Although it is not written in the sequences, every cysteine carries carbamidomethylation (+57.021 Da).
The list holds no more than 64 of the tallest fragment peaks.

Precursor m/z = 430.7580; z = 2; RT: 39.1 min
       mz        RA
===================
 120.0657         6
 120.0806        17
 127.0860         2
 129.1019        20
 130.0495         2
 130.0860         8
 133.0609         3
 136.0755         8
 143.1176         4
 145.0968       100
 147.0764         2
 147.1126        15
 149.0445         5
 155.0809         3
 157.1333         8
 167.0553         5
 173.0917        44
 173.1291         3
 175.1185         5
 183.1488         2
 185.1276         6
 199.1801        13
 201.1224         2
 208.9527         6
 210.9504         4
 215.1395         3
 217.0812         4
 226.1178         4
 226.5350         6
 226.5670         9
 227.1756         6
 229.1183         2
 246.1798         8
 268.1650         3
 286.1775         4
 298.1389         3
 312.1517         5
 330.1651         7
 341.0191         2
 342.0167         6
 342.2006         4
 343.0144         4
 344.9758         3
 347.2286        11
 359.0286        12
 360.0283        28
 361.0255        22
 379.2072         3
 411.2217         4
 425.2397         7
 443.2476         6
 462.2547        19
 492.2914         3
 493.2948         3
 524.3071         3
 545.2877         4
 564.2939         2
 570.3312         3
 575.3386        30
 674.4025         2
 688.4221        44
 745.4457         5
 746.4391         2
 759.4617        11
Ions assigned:
129.1019 y1-18
130.0860 y1-17
145.0968 a2
147.1126 y1
155.0809 b2-18
157.1333 AL-28 internal
173.0917 b2
173.1291 TV-28 internal
185.1276 AL internal
199.1801 LI-28 internal
201.1224 TV internal
217.0812 DT internal
227.1756 LI internal
229.1183 ID internal
246.1798 y2
268.1650 b3-18
286.1775 b3
330.1651 IDT internal
342.2006 LID internal
347.2286 y3
443.2476 LIDT internal
462.2547 y4
575.3386 y5
688.4221 y6
759.4617 y7
Candidate sequences:
#1 TALIDTVK: very strong, 99%
Modifications: none; Error: -0.0 ppm; Bonds covered: 7 of 7; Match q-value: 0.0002; Source protein: Flavoprotein (Ferpe_0664, H9UB99); Location: 46-53; Protein's organism: Fervidobacterium pennivorans; Measured neutral mass: 859.501 Da; Residues whose order the peaks leave open: none

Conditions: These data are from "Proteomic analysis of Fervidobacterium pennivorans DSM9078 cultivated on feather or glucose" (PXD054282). Sample: Fervidobacterium pennivorans DSM 9078. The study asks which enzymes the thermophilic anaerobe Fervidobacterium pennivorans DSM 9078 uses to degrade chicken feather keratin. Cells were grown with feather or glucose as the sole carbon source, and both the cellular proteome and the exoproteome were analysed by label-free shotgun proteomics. Sample conditions: strain: DSM 9078; genome: CP003260. Digestion of the proteins employed trypsin. Which instrument? Orbitrap Exploris 480.